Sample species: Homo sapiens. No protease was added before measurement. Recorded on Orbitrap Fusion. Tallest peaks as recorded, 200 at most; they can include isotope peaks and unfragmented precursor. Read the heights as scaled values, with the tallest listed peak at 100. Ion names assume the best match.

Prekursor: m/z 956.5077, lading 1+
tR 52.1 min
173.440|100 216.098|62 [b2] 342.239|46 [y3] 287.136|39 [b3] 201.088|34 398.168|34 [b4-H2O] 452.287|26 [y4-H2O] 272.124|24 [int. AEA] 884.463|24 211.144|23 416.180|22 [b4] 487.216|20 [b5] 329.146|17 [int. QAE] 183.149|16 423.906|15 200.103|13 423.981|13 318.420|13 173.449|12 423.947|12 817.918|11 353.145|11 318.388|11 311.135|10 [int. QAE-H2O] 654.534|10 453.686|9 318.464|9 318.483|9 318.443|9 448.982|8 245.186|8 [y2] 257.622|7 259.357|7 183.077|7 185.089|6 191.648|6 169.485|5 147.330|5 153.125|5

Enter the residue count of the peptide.
The peptide is 9 residues long.

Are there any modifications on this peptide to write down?
No reportable modification.

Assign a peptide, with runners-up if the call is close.
SQAEAQPLL (confidence 0.99)

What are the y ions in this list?
y2 and y3.

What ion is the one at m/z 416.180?
m/z 416.180 is assigned as b4, that is, the first 4 residues (SQAE), charge 1+.

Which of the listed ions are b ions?
b2, b3, b4 and b5.